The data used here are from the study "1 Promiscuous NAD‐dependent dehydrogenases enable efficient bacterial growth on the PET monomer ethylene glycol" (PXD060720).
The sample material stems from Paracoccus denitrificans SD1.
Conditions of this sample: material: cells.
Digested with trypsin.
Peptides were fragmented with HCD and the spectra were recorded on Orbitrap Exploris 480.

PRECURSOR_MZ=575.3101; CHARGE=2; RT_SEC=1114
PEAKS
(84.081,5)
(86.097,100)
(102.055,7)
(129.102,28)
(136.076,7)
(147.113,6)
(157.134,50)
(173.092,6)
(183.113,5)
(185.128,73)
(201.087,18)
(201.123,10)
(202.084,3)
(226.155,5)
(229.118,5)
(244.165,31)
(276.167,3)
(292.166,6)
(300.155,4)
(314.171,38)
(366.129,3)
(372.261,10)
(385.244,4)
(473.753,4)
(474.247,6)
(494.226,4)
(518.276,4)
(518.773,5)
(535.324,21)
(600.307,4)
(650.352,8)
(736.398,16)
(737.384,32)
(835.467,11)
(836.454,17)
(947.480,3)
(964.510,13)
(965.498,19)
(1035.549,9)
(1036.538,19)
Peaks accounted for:
147.113 y1
244.165 y2
372.261 y3
535.324 y4
650.352 y5
737.384 y6
836.454 y7
965.498 y8
1036.538 y9
518.773 y9++
185.128 b2
314.171 b3
129.102 y1-H2O
226.155 y2-H2O
947.480 y8-H2O
474.247 y8-H2O++
157.134 a2
173.092 int. AE-CO
201.087 int. AE
201.123 int. EV-CO
229.118 int. EV
292.166 int. YK
300.155 int. AEV
366.129 int. SN[+0.9840]Y
494.226 int. SN[+0.9840]YK
84.081 imm(K-NH3)
86.097 imm(L/I)
102.055 imm(E)
136.076 imm(Y)
Match: IAEVSN[+0.9840]YKPK [firm]
Molecular formula: C52H84N12O17; Monoisotopic mass: 1148.6077 Da; Precursor error: -1.8 ppm; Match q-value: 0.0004; Protein match: Large ribosomal subunit protein bL19 (rplS, A1B8V6); Protein's organism: Paracoccus denitrificans; Neutral mass: 1148.606 Da; Residues the ladder does not order: none